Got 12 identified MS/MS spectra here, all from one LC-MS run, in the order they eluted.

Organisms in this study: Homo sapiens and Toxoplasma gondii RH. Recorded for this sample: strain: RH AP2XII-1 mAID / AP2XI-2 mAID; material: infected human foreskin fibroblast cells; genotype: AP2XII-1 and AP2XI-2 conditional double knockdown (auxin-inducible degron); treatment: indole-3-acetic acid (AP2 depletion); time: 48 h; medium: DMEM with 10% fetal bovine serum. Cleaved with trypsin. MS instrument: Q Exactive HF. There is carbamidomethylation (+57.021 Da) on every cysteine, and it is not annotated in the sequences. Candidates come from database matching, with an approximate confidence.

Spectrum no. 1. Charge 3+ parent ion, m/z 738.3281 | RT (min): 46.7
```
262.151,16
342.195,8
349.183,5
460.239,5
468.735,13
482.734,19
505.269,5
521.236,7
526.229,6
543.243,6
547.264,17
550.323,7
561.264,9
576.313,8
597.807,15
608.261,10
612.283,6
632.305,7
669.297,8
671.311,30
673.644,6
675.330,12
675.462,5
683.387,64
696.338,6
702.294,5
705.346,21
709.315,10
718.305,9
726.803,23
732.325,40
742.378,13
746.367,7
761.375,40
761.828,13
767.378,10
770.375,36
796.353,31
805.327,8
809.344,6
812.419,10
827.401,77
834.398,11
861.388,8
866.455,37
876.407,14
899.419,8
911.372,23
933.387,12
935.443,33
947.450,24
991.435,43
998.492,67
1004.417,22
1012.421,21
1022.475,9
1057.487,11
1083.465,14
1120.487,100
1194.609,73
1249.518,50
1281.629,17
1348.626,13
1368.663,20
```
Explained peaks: 262.151 y2 +SR, 561.264 y5 +SPD, 761.375 y7 +SL, 876.407 y8 +D, 991.435 y9 +D, 1120.487 y10 +E, 1249.518 y11 +E, 671.311 b6, 770.375 b7 +V, 827.401 b8 +G, 482.734 b9^2 +H, 669.297 b12^2 +EED, 726.803 b13^2 +D, 526.229 b5-17, 732.325 parent-18^3
Suggested sequence: REEGAQVGHEEDDSLSPDSR
How sure: almost certain, 99%
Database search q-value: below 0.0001
Protein match: Eukaryotic translation initiation factor 3 subunit L (BN1205_020700, B9PFX5)
Residues: 18-37
Protein's organism: Toxoplasma gondii
Order not fixed by the main ion series: R1-Q6, S14-L15, S16-D18, S19-R20
Likely also present: QEKPAEKPAETPVATSPTATDSTSGDSSR/4 at m/z 737.11, with 349.183 y3, 608.261 y6, 709.315 y7, 911.372 y9, 1012.421 y10

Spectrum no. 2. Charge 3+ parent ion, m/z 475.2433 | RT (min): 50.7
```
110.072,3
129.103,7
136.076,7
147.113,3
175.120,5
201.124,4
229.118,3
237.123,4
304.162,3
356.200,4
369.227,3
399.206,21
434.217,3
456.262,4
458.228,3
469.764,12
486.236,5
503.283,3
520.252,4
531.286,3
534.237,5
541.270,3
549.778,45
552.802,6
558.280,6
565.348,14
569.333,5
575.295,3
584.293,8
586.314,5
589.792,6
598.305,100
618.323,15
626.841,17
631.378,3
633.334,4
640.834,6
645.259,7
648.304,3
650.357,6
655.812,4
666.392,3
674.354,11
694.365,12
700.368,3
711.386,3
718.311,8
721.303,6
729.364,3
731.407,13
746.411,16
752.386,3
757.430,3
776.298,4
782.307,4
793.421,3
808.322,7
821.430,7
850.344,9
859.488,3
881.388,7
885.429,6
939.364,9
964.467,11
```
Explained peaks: 175.120 y1 +R, 458.228 y4 +PEG, 711.386 y6 +PR, 356.200 y6^2, 469.764 y8^2 +QV, 549.778 y9^2 +C, 598.305 y10^2 +P, 399.206 y10^3, 655.812 y11^2 +D, 229.118 b2 +ID, 694.365 y6-17, 793.421 y7-17, 541.270 y9-17^2, 589.792 y10-17^2, 201.124 a2
Suggested sequence: IDPCQVPRPEGR
How sure: almost certain, 99%
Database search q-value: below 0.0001
Protein match: Sec23/Sec24 helical domain-containing protein (BN1205_067577, V4YX08)
Residues: 546-557
Protein's organism: Toxoplasma gondii
Order not fixed by the main ion series: Q5-V6, P7-R8, P9-G11

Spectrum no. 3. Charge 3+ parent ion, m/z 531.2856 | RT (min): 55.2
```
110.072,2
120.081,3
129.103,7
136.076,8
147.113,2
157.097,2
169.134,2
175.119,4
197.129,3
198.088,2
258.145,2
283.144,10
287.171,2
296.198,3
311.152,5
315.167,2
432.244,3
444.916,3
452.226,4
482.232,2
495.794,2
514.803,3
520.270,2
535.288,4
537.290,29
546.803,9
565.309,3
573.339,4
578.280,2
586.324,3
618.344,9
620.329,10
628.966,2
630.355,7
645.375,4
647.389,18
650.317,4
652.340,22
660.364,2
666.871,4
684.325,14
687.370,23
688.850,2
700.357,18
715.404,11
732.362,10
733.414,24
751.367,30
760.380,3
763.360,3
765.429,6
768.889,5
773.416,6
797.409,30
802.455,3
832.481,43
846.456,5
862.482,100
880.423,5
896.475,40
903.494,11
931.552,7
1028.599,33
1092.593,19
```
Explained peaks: 175.119 y1 +R, 537.290 y4 +PQH, 684.325 y5 +M[Oxidation], 797.409 y6 +I, 896.475 y7 +V, 1092.593 y9 +PV, 546.803 y9^2, 315.167 b4, 620.329 y5-64, 733.414 y6-64, 832.481 y7-64, 931.552 y8-64, 1028.599 y9-64, 514.803 y9-64^2, 198.088 b3-18, 482.232 b6-18, 700.357 b14-18^2, 287.171 a4, 296.198 internal PVV, 110.072 Imm-H
Suggested sequence: ASGVANPVVIM[Oxidation]PQHR
How sure: almost certain, 99%
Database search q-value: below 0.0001
Protein match: Uncharacterized protein (BN1205_024640, V4ZPQ9)
Residues: 494-508
Protein's organism: Toxoplasma gondii
Order not fixed by the main ion series: A1-V4, A5-N6, P7-V8, P12-H14

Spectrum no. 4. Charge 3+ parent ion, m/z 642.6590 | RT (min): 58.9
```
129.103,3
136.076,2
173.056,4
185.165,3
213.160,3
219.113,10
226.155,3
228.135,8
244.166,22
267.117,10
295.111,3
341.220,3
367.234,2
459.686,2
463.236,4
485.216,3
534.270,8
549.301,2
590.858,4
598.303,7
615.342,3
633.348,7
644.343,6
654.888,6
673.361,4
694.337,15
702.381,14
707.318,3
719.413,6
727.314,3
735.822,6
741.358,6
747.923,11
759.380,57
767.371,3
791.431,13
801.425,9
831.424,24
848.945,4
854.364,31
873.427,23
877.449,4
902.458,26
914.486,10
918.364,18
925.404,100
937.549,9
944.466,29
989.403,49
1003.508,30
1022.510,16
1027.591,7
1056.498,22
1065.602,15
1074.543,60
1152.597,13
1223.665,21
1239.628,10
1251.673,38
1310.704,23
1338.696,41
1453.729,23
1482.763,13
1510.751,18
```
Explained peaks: 244.166 y2 +PK, 590.858 y11^2, 654.888 y12^2 +Q, 719.413 y13^2 +E, 747.923 y14^2 +G, 791.431 y15^2 +S, 848.945 y16^2 +D, 877.449 y17^2 +G, 173.056 b2 +GD, 735.822 b15^2, 129.103 y1-18, 226.155 y2-18, 727.314 b15-17^2
Suggested sequence: GDGDSGEQSEGRPVVLVPK
How sure: highly likely, 90%
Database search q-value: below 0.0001
Order not fixed by the main ion series: G1-D2, S9-V15, L16-V17, P18-K19
Likely also present: LNLANPQAGMQK/2 at m/z 642.84, with 228.135 b2, 341.220 b3, 463.236 y4, 534.270 y5, 759.380 y7, 873.427 y8, 944.466 y9

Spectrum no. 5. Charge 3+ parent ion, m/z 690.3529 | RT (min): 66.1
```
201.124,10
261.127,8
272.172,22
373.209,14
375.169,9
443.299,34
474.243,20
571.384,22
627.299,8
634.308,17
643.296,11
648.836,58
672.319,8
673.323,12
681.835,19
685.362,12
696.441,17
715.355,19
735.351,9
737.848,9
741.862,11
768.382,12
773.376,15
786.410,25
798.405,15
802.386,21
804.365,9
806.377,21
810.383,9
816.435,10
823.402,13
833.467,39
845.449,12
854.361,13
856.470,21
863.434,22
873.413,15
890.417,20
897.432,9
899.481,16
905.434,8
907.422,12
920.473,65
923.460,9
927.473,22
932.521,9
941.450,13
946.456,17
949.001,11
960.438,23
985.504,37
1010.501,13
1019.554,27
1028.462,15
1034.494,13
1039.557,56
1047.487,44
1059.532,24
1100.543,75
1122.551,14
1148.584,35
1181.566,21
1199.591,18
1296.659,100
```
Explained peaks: 443.299 y4, 696.441 y7 +GPV, 856.470 y8 +C, 985.504 y9 +E, 1100.543 y10 +D, 1199.591 y11 +V, 1296.659 y12 +P, 648.836 y12^2, 741.862 y14^2 +GE, 798.405 y15^2 +I, 261.127 b2 +IM[Oxidation], 375.169 b3 +N, 474.243 b4 +V, 773.376 b7 +IGE
Suggested sequence: IM[Oxidation]NVIGEPVDECGPVPAKK
How sure: almost certain, 99%
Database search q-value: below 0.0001
Protein match: ATP synthase subunit beta (BN1205_072870, A0A0F7UVN4)
Residues: 165-183
Protein's organism: Toxoplasma gondii
Order not fixed by the main ion series: I1-M2, G6-E7, G13-V15, P16-K19

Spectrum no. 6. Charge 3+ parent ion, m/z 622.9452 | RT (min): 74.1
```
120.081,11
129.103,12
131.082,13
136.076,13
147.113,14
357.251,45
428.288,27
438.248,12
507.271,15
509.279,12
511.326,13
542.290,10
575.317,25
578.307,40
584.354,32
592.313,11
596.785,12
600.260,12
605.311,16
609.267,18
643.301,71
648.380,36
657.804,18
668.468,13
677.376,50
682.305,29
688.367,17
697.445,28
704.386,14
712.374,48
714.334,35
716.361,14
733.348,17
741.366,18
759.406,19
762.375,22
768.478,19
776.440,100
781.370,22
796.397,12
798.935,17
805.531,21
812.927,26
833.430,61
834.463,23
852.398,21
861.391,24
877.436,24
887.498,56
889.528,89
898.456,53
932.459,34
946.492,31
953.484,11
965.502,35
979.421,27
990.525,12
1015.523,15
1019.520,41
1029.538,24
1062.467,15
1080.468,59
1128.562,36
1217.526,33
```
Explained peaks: 147.113 y1 +K, 428.288 y4 +PLA, 575.317 y5 +M[Oxidation], 712.374 y6 +H, 898.456 y7 +W, 596.785 y9^2 +YM, 733.348 y12^2 +SGE, 129.103 y1-18, 511.326 y5-64, 648.380 y6-64, 834.463 y7-64, 965.502 y8-64, 1128.562 y9-64, 131.082 a2, 136.076 Imm-Y
Suggested sequence: SAENSGEYMWHM[Oxidation]PLAK
How sure: highly likely, 90%
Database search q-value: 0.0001
Order not fixed by the main ion series: S1-N4, S5-E7, Y8-M9, P13-A15

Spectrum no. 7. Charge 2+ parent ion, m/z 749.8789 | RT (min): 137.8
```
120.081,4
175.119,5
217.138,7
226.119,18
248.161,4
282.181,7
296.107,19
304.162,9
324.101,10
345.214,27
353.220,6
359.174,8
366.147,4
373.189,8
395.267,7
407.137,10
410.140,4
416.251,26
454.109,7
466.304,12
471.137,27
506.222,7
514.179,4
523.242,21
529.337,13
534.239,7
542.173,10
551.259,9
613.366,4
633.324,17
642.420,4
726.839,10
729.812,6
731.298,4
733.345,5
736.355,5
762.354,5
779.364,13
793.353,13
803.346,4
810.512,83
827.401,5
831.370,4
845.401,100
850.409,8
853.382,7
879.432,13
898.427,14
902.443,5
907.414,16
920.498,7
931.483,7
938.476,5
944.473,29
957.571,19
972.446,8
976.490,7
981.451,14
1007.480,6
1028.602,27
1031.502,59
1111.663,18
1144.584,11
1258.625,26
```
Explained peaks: 248.161 y2 +TK, 345.214 y3 +P, 416.251 y4 +A, 529.337 y5 +I, 642.420 y6 +I, 810.512 y8 +PA, 957.571 y9 +F, 1028.602 y10 +A, 324.101 b2 +CY, 471.137 b3 +M[Oxidation], 542.173 b4 +A, 407.137 b3-64, 296.107 a2, 514.179 a4, 282.181 internal PAI, 366.147 internal M[Oxidation]AF, 395.267 internal PAII, 466.304 internal PAIIA, 120.081 Imm-F
Suggested sequence: CYM[Oxidation]AFPAIIAPTK
How sure: almost certain, 99%
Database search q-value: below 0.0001
Protein match: glycine--tRNA ligase (BN1205_077460, B9QBW5)
Residues: 645-657
Protein's organism: Toxoplasma gondii
Order not fixed by the main ion series: C1-Y2, P6-A7, T12-K13

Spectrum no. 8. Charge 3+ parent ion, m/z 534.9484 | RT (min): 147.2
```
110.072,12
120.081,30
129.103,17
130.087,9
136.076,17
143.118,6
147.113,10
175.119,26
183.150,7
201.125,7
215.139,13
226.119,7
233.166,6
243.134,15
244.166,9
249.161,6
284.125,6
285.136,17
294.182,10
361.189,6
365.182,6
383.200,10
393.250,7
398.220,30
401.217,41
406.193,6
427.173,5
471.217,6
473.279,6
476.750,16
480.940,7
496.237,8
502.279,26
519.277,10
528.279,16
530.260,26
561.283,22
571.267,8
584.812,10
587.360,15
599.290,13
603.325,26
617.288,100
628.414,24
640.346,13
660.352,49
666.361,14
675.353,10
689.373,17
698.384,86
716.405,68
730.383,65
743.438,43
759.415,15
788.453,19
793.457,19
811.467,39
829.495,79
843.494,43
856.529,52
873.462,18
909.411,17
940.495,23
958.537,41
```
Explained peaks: 175.119 y1 +R, 401.217 y3 +PE, 530.260 y4 +E, 617.288 y5 +S, 730.383 y6 +L, 285.136 b2 +FH, 398.220 b3 +I, 561.283 b4 +Y, 660.352 b5 +V, 759.415 b6 +V, 873.462 b7 +N, 383.200 y3-18, 599.290 y5-18, 528.279 b9-18^2, 110.072 Imm-H, 120.081 Imm-F, 136.076 Imm-Y
Suggested sequence: FHIYVVNLSEPER
How sure: almost certain, 99%
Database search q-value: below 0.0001
Protein match: Ubiquitin carboxyl-terminal hydrolase family 2 protein (BN1205_083190, V4ZIR0)
Residues: 367-379
Protein's organism: Toxoplasma gondii
Order not fixed by the main ion series: F1-H2, P11-E12

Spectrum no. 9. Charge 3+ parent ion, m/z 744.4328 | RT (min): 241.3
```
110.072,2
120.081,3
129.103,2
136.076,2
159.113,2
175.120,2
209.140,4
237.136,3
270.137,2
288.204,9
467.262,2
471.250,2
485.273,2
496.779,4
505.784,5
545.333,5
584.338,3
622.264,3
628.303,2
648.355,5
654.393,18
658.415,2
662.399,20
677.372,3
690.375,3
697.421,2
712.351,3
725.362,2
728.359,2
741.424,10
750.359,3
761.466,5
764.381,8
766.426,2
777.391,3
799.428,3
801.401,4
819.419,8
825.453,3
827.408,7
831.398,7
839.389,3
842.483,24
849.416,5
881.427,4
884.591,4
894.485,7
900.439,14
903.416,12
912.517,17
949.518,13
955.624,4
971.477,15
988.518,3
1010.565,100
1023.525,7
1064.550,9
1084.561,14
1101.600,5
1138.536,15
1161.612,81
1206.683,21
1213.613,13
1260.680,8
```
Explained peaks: 175.120 y1 +R, 654.393 y6, 741.424 y7 +S, 842.483 y8 +T, 1010.565 y10 +PA, 505.784 y10^2, 1206.683 y12 +PV, 485.273 b5, 584.338 b6 +V, 697.421 b7 +L, 912.517 b10 +SGA, 825.453 y8-17, 496.779 y10-18^2, 467.262 b5-18
Suggested sequence: AALTQVLSGALPVPATSPALTPR
How sure: highly likely, 90%
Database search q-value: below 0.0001
Order not fixed by the main ion series: A1-Q5, S8-A10, P12-V13, P14-A15, P18-P22

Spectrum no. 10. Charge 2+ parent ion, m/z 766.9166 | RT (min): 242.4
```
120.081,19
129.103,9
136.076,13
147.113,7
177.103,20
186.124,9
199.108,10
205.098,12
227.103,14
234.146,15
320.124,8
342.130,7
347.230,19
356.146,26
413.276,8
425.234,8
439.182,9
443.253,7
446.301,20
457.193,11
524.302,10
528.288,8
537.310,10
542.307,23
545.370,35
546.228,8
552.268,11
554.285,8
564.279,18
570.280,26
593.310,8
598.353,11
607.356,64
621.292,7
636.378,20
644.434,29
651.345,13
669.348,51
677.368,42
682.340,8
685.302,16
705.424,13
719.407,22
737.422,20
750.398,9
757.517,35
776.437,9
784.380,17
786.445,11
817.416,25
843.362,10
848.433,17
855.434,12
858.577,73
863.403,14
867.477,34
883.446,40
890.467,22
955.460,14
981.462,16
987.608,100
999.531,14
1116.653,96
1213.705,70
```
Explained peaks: 147.113 y1 +K, 234.146 y2 +S, 347.230 y3 +I, 446.301 y4 +V, 545.370 y5 +V, 644.434 y6 +V, 757.517 y7 +L, 858.577 y8 +T, 987.608 y9 +E, 1116.653 y10 +E, 1213.705 y11 +P, 607.356 y11^2, 205.098 b2 +GF, 320.124 b3 +D, 546.228 b5 +PE, 129.103 y1-18, 598.353 y11-18^2, 177.103 a2, 199.108 internal PE-28, 227.103 internal PE, 342.130 internal DPE, 356.146 internal PEE, 413.276 internal TLVV, 443.253 internal ETLV, 457.193 internal PEET, 570.280 internal PEETL, 669.348 internal PEETLV, 120.081 Imm-F
Suggested sequence: GFDPEETLVVVISK
How sure: almost certain, 99%
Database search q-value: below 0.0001
Order not fixed by the main ion series: G1-F2

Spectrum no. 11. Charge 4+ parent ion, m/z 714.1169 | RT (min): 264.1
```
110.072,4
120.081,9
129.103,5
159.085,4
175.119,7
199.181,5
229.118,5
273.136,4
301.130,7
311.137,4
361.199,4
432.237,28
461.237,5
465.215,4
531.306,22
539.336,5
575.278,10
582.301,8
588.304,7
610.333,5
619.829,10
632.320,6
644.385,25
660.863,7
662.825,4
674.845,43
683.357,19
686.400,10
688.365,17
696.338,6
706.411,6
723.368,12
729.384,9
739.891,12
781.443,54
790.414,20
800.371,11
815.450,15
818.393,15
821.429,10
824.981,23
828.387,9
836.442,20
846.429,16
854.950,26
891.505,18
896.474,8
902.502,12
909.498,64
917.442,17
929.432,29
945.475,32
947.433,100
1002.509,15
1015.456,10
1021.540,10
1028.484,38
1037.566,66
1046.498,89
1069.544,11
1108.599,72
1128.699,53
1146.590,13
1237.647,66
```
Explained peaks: 175.119 y1 +R, 361.199 y2 +W, 432.237 y3 +A, 531.306 y4 +V, 644.385 y5 +L, 781.443 y6 +H, 909.498 y7 +Q, 1037.566 y8 +Q, 1108.599 y9 +A, 1237.647 y10 +E, 683.357 y11^2 +Q, 739.891 y12^2 +L, 790.414 y13^2 +T, 854.950 y14^2 +E, 588.304 b5, 818.393 b7 +ET, 947.433 b8 +E, 1046.498 b9 +V, 674.845 y11-17^2, 846.429 y14-17^2, 800.371 b7-18, 929.432 b8-18, 465.215 b8-18^2, 1028.484 b9-18, 229.118 internal EV, 110.072 Imm-H
Suggested sequence: TKQETETEVVETLQEAQQHLVAWR
How sure: almost certain, 99%
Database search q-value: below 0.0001
Order not fixed by the main ion series: T1-T5, E6-T7

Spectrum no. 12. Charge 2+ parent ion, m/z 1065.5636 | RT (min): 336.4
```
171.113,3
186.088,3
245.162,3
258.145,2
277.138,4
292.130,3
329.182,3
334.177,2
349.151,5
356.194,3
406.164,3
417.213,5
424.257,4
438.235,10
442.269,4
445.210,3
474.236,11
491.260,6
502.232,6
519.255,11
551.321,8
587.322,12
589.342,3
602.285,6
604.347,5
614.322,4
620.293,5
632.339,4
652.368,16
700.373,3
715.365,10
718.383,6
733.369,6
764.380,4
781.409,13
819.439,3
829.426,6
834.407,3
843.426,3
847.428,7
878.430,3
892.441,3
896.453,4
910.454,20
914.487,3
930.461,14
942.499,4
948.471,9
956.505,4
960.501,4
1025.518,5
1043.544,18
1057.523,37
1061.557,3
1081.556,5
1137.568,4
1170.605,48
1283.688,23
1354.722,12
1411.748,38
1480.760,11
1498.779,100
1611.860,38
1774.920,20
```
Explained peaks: 438.235 y3 +YQK, 551.321 y4 +L, 652.368 y5 +T, 781.409 y6 +E, 910.454 y7 +E, 1057.523 y8 +F, 1170.605 y9 +L, 1283.688 y10 +I, 1354.722 y11 +A, 1411.748 y12 +G, 1498.779 y13 +S, 1611.860 y14 +I, 1774.920 y15 +Y, 171.113 b2 +GL, 356.194 b4 +GQ, 519.255 b5 +Y, 632.339 b6 +I, 847.428 b9 +SGA, 258.145 y2-17, 764.380 y6-17, 892.441 y7-18, 1480.760 y13-18, 502.232 b5-17, 614.322 b6-18, 829.426 b9-18, 942.499 b10-18, 491.260 a5, 604.347 a6, 819.439 a9, 186.088 internal GQ, 292.130 internal QY, 329.182 internal ISGA, 349.151 internal GQY, 406.164 internal FEE
Suggested sequence: GLGQYISGAILFEETLYQK
How sure: almost certain, 99%
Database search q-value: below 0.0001
Protein match: Fructose-bisphosphate aldolase 1 (ald-1, Q8I8I2)
Residues: 68-86
Protein's organism: Toxoplasma gondii
Order not fixed by the main ion series: G1-L2, G3-Q4, Y17-K19